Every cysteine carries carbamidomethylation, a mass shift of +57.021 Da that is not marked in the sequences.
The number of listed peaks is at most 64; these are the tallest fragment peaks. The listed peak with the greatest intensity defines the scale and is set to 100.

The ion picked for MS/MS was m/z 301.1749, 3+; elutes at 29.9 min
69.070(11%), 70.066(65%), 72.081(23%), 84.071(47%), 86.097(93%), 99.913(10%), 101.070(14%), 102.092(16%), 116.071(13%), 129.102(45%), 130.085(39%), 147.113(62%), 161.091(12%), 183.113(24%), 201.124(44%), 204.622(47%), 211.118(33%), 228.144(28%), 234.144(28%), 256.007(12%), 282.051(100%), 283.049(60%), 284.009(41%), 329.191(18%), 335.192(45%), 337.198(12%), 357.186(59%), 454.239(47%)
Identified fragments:
70.066  imm. P
86.097  imm. L/I
129.102  y1-H2O
130.085  y1-NH3
147.113  y1
211.118  b2-NH3
228.144  b2
234.144  y2
329.191  a3
335.192  y3
357.186  b3
454.239  b4
Plausible peptides: {"AREPITSK": "99%"}
Molecular formula: C38H68N12O13; Monoisotopic mass: 900.5029 Da; Bonds covered: 6 of 7; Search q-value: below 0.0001

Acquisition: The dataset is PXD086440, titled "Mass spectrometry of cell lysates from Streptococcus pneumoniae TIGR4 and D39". Species listed for the study: Streptococcus pneumoniae TIGR4 and Streptococcus pneumoniae D39. Peptides were generated by digestion with trypsin. Run on Q Exactive HF.